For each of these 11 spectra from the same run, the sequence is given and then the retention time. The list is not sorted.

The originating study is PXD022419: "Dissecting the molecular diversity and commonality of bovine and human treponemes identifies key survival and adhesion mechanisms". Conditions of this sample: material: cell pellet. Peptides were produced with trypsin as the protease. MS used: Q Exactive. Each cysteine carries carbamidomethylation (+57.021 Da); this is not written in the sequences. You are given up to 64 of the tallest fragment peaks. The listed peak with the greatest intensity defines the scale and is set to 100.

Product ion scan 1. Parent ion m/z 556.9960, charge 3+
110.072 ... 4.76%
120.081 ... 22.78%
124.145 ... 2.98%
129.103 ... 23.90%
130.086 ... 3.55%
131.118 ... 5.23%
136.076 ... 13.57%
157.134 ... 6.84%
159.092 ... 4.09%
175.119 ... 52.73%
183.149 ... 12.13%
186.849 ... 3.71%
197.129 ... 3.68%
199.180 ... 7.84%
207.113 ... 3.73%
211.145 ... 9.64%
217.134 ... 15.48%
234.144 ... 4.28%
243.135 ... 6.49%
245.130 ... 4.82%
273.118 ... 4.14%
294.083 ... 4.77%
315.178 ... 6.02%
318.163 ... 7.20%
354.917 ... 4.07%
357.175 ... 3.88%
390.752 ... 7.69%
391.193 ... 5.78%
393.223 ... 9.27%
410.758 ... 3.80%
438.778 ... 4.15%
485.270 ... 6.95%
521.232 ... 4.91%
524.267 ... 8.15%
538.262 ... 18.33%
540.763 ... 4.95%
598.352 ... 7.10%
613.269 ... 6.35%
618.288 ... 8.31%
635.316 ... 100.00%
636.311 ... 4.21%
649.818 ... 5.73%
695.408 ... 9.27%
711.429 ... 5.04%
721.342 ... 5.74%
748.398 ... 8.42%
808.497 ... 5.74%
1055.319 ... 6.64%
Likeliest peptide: LIKENIPLLPFTDR
P(correct): 0.99
Other contenders: -
What each peak is: 175.119 -> y1 +R | 391.193 -> y3 +TD | 538.262 -> y4 +F | 635.316 -> y5 +P | 318.163 -> y5^2 | 748.398 -> y6 +L | 598.352 -> b5 | 711.429 -> b6 +I | 808.497 -> b7 +P | 273.118 -> y2-17 | 521.232 -> y4-17 | 618.288 -> y5-17 | 234.144 -> b4-17^2 | 199.180 -> a2 | 183.149 -> internal-IP-28 | 211.145 -> internal-IP | 217.134 -> internal-PF-28 | 245.130 -> internal-PF | 357.175 -> internal-ENI | 485.270 -> internal-IKEN | 120.081 -> imm F
Elution time: 60.6 minutes

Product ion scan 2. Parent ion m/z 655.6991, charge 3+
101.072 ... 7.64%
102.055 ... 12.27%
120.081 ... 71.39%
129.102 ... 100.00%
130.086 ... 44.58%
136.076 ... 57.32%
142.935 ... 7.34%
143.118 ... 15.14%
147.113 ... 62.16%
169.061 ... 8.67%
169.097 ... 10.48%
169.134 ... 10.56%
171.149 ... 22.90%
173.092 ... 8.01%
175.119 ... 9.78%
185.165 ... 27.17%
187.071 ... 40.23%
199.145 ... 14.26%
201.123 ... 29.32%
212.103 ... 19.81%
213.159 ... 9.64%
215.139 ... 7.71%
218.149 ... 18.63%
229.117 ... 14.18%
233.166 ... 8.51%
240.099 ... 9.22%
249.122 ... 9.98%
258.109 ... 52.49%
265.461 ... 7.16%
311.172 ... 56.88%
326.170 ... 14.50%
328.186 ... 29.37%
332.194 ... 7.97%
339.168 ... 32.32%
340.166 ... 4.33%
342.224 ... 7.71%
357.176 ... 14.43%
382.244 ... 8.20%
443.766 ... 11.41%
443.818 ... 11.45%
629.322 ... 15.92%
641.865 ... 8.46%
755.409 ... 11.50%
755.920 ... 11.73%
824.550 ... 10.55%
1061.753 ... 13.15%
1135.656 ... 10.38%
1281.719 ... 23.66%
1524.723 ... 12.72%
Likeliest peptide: EGAVVIDIGINRVPAENAK
P(correct): 0.99
Other contenders: -
What each peak is: 147.113 -> y1 +K | 218.149 -> y2 +A | 332.194 -> y3 +N | 629.322 -> y6 +PAE | 1281.719 -> y12 | 755.409 -> y14^2 +ID | 187.071 -> b2 +EG | 258.109 -> b3 +A | 357.176 -> b4 +V | 129.102 -> y1-18 | 130.086 -> y1-17 | 201.123 -> y2-17 | 169.061 -> b2-18 | 240.099 -> b3-18 | 339.168 -> b4-18 | 102.055 -> a1 | 328.186 -> internal-VID
Elution time: 50.7 minutes

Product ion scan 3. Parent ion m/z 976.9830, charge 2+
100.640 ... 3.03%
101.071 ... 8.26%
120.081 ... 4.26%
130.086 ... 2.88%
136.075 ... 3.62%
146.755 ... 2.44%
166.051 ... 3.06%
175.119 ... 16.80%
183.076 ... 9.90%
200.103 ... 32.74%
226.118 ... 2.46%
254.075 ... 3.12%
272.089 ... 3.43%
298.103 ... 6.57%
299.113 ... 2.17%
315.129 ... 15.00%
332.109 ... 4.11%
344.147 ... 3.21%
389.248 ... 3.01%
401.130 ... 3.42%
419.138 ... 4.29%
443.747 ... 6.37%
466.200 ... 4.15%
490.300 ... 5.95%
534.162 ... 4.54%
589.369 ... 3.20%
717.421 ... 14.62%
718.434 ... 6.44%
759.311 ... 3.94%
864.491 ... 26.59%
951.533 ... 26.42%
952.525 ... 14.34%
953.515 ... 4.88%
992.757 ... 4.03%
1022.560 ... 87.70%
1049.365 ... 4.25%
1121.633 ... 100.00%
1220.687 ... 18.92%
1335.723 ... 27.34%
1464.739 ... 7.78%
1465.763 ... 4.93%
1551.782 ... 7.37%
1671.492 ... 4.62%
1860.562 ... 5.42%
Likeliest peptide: AQDSSEDVVASFGAVTITR
P(correct): 0.99
Other contenders: -
What each peak is: 175.119 -> y1 +R | 389.248 -> y3 +IT | 490.300 -> y4 +T | 589.369 -> y5 +V | 717.421 -> y7 +GA | 864.491 -> y8 +F | 951.533 -> y9 +S | 1022.560 -> y10 +A | 1121.633 -> y11 +V | 1220.687 -> y12 +V | 1335.723 -> y13 +D | 1551.782 -> y15 +SE | 200.103 -> b2 +AQ | 315.129 -> b3 +D | 183.076 -> b2-17 | 298.103 -> b3-17 | 332.109 -> internal-SED | 419.138 -> internal-DSSE | 101.071 -> imm Q | 120.081 -> imm F
Elution time: 61.0 minutes

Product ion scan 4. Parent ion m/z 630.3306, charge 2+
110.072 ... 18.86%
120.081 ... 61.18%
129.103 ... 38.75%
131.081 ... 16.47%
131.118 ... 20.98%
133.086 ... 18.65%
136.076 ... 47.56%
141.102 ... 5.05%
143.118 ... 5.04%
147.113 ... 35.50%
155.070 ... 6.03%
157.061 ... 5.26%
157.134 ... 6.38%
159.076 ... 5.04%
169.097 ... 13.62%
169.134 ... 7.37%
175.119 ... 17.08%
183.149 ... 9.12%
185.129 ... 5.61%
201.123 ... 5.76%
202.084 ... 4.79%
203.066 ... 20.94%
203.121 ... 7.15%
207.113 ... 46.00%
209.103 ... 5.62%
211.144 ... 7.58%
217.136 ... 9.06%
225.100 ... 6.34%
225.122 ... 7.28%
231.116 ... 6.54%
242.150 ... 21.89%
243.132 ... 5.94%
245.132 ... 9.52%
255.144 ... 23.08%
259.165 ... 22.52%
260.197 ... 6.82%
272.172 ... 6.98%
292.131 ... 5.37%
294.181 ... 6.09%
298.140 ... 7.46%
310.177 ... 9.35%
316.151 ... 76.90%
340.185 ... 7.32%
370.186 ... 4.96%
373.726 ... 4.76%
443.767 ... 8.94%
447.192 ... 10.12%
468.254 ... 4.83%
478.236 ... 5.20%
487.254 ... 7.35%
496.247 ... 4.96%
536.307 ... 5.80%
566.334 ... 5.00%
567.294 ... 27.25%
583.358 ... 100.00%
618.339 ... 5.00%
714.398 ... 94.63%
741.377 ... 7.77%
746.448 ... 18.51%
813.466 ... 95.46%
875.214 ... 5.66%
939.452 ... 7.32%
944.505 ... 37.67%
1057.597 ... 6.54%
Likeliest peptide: SDLMVMPTLPR
P(correct): 0.99
Other contenders: -
What each peak is: 175.119 -> y1 +R | 272.172 -> y2 +P | 583.358 -> y5 +PTL | 714.398 -> y6 +M | 813.466 -> y7 +V | 944.505 -> y8 +M | 1057.597 -> y9 +L | 203.066 -> b2 +SD | 316.151 -> b3 +L | 447.192 -> b4 +M | 255.144 -> y2-17 | 566.334 -> y5-17 | 298.140 -> b3-18 | 183.149 -> internal-LP-28 | 203.121 -> internal-MV-28 | 211.144 -> internal-LP | 217.136 -> internal-LM-28 | 231.116 -> internal-MV | 245.132 -> internal-LM
Elution time: 59.8 minutes

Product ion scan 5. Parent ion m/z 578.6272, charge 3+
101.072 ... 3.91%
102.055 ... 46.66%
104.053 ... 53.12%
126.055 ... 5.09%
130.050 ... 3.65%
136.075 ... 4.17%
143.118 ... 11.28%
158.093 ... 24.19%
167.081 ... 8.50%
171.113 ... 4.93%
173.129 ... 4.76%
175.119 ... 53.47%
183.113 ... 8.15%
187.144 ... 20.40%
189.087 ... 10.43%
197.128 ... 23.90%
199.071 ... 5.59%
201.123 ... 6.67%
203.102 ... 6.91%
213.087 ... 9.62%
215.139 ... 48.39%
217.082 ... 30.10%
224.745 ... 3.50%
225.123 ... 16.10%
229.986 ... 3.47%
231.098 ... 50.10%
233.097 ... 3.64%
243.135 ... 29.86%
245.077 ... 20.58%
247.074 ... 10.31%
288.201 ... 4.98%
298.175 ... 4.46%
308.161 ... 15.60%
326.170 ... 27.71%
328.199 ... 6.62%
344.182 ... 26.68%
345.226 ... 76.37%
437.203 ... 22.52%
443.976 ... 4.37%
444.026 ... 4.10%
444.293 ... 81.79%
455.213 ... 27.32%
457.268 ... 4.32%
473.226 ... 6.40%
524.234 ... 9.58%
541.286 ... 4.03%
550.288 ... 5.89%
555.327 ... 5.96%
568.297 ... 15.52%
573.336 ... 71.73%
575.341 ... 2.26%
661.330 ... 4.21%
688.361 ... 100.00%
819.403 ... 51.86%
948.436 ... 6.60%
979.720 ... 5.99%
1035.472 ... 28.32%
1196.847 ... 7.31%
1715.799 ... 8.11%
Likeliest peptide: ELTELLSEMDEVGLR
P(correct): 0.99
Other contenders: -
What each peak is: 175.119 -> y1 +R | 288.201 -> y2 +L | 345.226 -> y3 +G | 444.293 -> y4 +V | 573.336 -> y5 +E | 688.361 -> y6 +D | 819.403 -> y7 +M | 948.436 -> y8 +E | 1035.472 -> y9 +S | 243.135 -> b2 +EL | 344.182 -> b3 +T | 473.226 -> b4 +E | 158.093 -> y1-17 | 328.199 -> y3-17 | 555.327 -> y5-18 | 225.123 -> b2-18 | 326.170 -> b3-18 | 455.213 -> b4-18 | 568.297 -> b5-18 | 102.055 -> a1 | 215.139 -> a2 | 143.118 -> internal-GL-28 | 171.113 -> internal-GL | 173.129 -> internal-LS-28 | 183.113 -> internal-LS-18 | 189.087 -> internal-SE-28 | 199.071 -> internal-SE-18 | 201.123 -> internal-LS | 203.102 -> internal-TE-28 | 213.087 -> internal-TE-18 | 217.082 -> internal-SE | 231.098 -> internal-TE | 245.077 -> internal-DE | 247.074 -> internal-MD | 457.268 -> internal-LTEL | 104.053 -> imm M
Elution time: 75.4 minutes

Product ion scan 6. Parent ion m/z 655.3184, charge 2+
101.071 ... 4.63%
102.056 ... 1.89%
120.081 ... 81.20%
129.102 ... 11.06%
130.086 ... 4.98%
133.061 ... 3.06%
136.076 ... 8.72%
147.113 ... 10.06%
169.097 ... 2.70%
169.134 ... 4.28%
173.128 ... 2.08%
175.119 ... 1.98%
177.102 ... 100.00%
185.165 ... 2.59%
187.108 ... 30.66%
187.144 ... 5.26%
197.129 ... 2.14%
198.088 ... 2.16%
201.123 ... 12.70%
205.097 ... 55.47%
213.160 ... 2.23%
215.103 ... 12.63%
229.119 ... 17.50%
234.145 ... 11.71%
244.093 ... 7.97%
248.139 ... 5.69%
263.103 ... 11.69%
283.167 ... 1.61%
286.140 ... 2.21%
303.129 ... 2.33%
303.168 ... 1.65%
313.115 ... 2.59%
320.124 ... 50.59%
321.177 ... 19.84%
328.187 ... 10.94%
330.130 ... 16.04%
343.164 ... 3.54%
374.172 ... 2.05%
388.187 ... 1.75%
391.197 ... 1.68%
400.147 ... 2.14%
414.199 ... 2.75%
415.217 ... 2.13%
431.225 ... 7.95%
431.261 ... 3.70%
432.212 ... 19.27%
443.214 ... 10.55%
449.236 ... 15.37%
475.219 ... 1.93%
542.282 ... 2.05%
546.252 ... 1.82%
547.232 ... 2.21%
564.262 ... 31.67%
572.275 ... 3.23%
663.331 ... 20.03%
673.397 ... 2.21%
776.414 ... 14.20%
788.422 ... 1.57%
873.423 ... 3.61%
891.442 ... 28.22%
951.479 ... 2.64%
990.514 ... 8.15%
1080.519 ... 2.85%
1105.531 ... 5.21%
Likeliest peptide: GFDVDLVDQSSK
P(correct): 0.99
Other contenders: -
What each peak is: 147.113 -> y1 +K | 234.145 -> y2 +S | 321.177 -> y3 +S | 449.236 -> y4 +Q | 564.262 -> y5 +D | 663.331 -> y6 +V | 776.414 -> y7 +L | 891.442 -> y8 +D | 990.514 -> y9 +V | 1105.531 -> y10 +D | 205.097 -> b2 +GF | 320.124 -> b3 +D | 129.102 -> y1-18 | 130.086 -> y1-17 | 303.168 -> y3-18 | 431.225 -> y4-18 | 432.212 -> y4-17 | 546.252 -> y5-18 | 547.232 -> y5-17 | 177.102 -> a2 | 185.165 -> internal-LV-28 | 187.108 -> internal-DV-28 | 201.123 -> internal-DL-28 | 213.160 -> internal-LV | 215.103 -> internal-DV | 229.119 -> internal-DL | 244.093 -> internal-DQ | 263.103 -> internal-FD | 303.129 -> internal-QSS | 328.187 -> internal-VDL | 330.130 -> internal-DVD | 343.164 -> internal-VDQ | 443.214 -> internal-DVDL | 101.071 -> imm Q | 120.081 -> imm F
Elution time: 51.0 minutes

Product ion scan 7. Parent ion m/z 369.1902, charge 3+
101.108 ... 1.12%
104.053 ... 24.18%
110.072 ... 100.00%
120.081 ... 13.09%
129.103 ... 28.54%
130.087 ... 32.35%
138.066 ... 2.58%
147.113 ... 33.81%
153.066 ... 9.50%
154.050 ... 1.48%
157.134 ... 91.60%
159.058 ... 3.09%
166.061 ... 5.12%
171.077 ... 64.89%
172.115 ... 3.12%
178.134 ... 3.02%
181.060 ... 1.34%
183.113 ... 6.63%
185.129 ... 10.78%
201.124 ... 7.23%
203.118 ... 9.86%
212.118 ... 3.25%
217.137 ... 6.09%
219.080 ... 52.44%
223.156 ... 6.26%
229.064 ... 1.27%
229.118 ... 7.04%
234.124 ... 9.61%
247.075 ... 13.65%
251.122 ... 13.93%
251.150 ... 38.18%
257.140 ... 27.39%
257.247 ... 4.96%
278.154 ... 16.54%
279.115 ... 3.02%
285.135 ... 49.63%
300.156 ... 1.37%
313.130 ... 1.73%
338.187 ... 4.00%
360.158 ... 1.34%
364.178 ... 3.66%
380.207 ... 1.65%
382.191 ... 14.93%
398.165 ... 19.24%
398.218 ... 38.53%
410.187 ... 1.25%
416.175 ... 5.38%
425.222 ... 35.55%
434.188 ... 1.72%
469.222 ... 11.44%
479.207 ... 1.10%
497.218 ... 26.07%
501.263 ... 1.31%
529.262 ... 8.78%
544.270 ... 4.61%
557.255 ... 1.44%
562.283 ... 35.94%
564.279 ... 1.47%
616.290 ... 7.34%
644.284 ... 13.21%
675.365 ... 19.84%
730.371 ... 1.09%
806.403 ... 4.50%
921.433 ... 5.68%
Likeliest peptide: ALDMLHFMK
P(correct): 0.99
Other contenders: -
What each peak is: 147.113 -> y1 +K | 278.154 -> y2 +M | 425.222 -> y3 +F | 562.283 -> y4 +H | 675.365 -> y5 +L | 338.187 -> y5^2 | 806.403 -> y6 +M | 921.433 -> y7 +D | 185.129 -> b2 +AL | 300.156 -> b3 +D | 129.103 -> y1-18 | 130.087 -> y1-17 | 544.270 -> y4-18 | 157.134 -> a2 | 201.124 -> internal-LD-28 | 219.080 -> internal-DM-28 | 223.156 -> internal-LH-28 | 229.118 -> internal-LD | 247.075 -> internal-DM | 251.122 -> internal-FM-28 | 251.150 -> internal-LH | 257.140 -> internal-HF-28 | 279.115 -> internal-FM | 285.135 -> internal-HF | 360.158 -> internal-LDM | 382.191 -> internal-MLH | 398.218 -> internal-LHF | 416.175 -> internal-HFM | 497.218 -> internal-DMLH | 529.262 -> internal-MLHF | 101.108 -> imm K | 104.053 -> imm M | 110.072 -> imm H | 120.081 -> imm F
Elution time: 55.1 minutes

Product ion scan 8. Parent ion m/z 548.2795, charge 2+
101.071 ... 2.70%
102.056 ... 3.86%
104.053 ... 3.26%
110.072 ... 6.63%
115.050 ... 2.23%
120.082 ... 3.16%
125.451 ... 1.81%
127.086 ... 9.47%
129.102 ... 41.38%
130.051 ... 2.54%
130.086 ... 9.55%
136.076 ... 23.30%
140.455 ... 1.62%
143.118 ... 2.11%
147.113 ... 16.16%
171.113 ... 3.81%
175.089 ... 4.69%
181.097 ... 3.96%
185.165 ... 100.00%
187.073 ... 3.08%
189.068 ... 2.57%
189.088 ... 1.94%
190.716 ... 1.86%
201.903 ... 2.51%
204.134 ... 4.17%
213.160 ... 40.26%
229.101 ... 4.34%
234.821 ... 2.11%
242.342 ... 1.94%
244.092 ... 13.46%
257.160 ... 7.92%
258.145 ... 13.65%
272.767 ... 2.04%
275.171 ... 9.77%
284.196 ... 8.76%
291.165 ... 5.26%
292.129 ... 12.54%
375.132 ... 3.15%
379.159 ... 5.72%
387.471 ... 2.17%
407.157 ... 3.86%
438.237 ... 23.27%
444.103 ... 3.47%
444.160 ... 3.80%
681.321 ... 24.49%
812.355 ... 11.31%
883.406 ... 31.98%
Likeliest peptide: IVAMGGEYQK
P(correct): 0.99
Other contenders: -
What each peak is: 147.113 -> y1 +K | 275.171 -> y2 +Q | 438.237 -> y3 +Y | 681.321 -> y6 +GGE | 812.355 -> y7 +M | 883.406 -> y8 +A | 213.160 -> b2 +IV | 284.196 -> b3 +A | 129.102 -> y1-18 | 130.086 -> y1-17 | 257.160 -> y2-18 | 258.145 -> y2-17 | 185.165 -> a2 | 115.050 -> internal-GG | 143.118 -> internal-VA-28 | 171.113 -> internal-VA | 187.073 -> internal-GE | 189.068 -> internal-MG | 244.092 -> internal-GGE | 292.129 -> internal-YQ | 375.132 -> internal-MGGE | 407.157 -> internal-GGEY | 101.071 -> imm Q | 102.056 -> imm E | 104.053 -> imm M | 136.076 -> imm Y
Elution time: 31.6 minutes

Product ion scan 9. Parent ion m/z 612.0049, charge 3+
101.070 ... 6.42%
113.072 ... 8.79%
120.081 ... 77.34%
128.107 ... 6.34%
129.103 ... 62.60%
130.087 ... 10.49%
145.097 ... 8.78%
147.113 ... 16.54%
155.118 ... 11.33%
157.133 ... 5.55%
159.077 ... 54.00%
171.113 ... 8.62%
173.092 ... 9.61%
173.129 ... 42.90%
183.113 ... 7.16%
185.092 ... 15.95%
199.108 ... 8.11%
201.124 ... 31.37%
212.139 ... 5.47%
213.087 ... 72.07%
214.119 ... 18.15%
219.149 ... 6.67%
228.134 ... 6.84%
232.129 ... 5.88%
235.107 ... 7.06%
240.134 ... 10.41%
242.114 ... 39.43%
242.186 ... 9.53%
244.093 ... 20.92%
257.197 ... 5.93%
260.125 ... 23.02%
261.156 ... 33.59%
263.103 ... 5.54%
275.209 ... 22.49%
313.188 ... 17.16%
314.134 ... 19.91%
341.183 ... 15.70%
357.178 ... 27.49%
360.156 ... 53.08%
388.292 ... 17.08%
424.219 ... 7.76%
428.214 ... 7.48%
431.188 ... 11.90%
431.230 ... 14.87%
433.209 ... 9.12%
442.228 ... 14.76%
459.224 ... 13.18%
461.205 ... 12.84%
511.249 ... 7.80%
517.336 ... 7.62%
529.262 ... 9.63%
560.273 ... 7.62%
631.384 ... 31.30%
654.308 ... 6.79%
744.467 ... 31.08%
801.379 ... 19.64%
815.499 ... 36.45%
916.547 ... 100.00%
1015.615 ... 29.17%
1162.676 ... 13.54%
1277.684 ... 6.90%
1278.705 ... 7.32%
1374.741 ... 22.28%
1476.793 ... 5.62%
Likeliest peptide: TGTVTPDFVTAINELKK
P(correct): 0.99
Other contenders: -
What each peak is: 147.113 -> y1 +K | 275.209 -> y2 +K | 388.292 -> y3 +L | 517.336 -> y4 +E | 631.384 -> y5 +N | 744.467 -> y6 +I | 815.499 -> y7 +A | 916.547 -> y8 +T | 1015.615 -> y9 +V | 1162.676 -> y10 +F | 159.077 -> b2 +TG | 260.125 -> b3 +T | 129.103 -> y1-18 | 130.087 -> y1-17 | 257.197 -> y2-18 | 242.114 -> b3-18 | 341.183 -> b4-18 | 442.228 -> b5-18 | 654.308 -> b7-18 | 801.379 -> b8-18 | 232.129 -> a3 | 145.097 -> internal-TA-28 | 171.113 -> internal-TP-28 | 173.092 -> internal-TA | 173.129 -> internal-TV-28 | 183.113 -> internal-TV-18 | 185.092 -> internal-PD-28 | 199.108 -> internal-TP | 201.124 -> internal-TV | 213.087 -> internal-PD | 228.134 -> internal-IN | 235.107 -> internal-DF-28 | 242.186 -> internal-LK | 244.093 -> internal-NE | 263.103 -> internal-DF | 314.134 -> internal-TPD | 357.178 -> internal-INE | 360.156 -> internal-PDF | 428.214 -> internal-AINE | 459.224 -> internal-PDFV | 461.205 -> internal-TPDF | 560.273 -> internal-PDFVT | 120.081 -> imm F
Elution time: 59.1 minutes

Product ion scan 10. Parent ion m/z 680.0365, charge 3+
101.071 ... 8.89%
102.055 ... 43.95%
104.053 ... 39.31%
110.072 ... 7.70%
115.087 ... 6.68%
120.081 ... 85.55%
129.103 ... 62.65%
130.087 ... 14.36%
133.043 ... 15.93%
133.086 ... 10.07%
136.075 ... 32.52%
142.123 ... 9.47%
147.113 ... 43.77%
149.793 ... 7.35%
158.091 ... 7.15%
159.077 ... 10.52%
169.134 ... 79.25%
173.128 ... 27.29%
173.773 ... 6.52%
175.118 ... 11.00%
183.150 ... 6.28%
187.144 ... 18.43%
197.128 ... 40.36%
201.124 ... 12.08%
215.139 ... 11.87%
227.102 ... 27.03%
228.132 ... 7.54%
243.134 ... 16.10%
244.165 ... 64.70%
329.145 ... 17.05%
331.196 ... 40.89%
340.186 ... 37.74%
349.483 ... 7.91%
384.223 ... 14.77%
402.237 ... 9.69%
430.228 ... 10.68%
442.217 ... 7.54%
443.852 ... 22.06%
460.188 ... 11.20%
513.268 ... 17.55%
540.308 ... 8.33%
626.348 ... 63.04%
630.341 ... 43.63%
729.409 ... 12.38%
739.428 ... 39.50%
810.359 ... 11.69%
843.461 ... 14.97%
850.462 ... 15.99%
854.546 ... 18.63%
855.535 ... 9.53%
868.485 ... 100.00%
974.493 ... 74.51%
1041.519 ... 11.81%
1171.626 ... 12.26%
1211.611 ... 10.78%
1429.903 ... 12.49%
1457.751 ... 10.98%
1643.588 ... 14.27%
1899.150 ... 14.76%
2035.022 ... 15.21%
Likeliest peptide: KASPELLEPVMNVDIASPK
P(correct): 0.99
Other contenders: -
What each peak is: 147.113 -> y1 +K | 244.165 -> y2 +P | 331.196 -> y3 +S | 402.237 -> y4 +A | 630.341 -> y6 +DI | 729.409 -> y7 +V | 843.461 -> y8 +N | 974.493 -> y9 +M | 384.223 -> b4 | 513.268 -> b5 +E | 626.348 -> b6 +L | 739.428 -> b7 +L | 868.485 -> b8 +E | 129.103 -> y1-18 | 130.087 -> y1-17 | 850.462 -> b8-18 | 159.077 -> internal-AS | 169.134 -> internal-PV-28 | 197.128 -> internal-PV | 215.139 -> internal-EL-28 | 227.102 -> internal-PE | 243.134 -> internal-EL | 329.145 -> internal-NVD | 340.186 -> internal-PEL | 102.055 -> imm E | 104.053 -> imm M
Elution time: 56.4 minutes

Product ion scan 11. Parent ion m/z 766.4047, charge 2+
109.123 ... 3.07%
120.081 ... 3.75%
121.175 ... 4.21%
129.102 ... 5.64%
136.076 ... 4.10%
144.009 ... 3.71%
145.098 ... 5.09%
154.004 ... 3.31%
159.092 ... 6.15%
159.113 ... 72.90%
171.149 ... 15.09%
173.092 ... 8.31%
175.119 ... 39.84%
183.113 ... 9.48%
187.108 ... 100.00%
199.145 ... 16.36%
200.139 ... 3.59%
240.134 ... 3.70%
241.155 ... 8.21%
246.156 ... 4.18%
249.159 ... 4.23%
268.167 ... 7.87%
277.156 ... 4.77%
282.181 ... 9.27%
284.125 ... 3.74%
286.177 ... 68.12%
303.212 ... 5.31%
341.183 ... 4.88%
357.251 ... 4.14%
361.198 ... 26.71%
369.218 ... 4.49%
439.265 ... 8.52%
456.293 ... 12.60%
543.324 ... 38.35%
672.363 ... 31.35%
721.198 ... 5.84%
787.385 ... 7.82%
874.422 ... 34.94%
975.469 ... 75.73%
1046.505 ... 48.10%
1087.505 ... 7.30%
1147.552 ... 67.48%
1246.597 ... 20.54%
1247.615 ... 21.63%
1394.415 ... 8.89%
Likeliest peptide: SVVVTATSDESPLAR
P(correct): 0.99
Other contenders: -
What each peak is: 175.119 -> y1 +R | 246.156 -> y2 +A | 456.293 -> y4 +PL | 543.324 -> y5 +S | 672.363 -> y6 +E | 787.385 -> y7 +D | 874.422 -> y8 +S | 975.469 -> y9 +T | 1046.505 -> y10 +A | 1147.552 -> y11 +T | 187.108 -> b2 +SV | 286.177 -> b3 +V | 439.265 -> y4-17 | 268.167 -> b3-18 | 159.113 -> a2 | 145.098 -> internal-TA-28 | 171.149 -> internal-VV-28 | 173.092 -> internal-TA | 199.145 -> internal-VV | 282.181 -> internal-PLA
Elution time: 41.8 minutes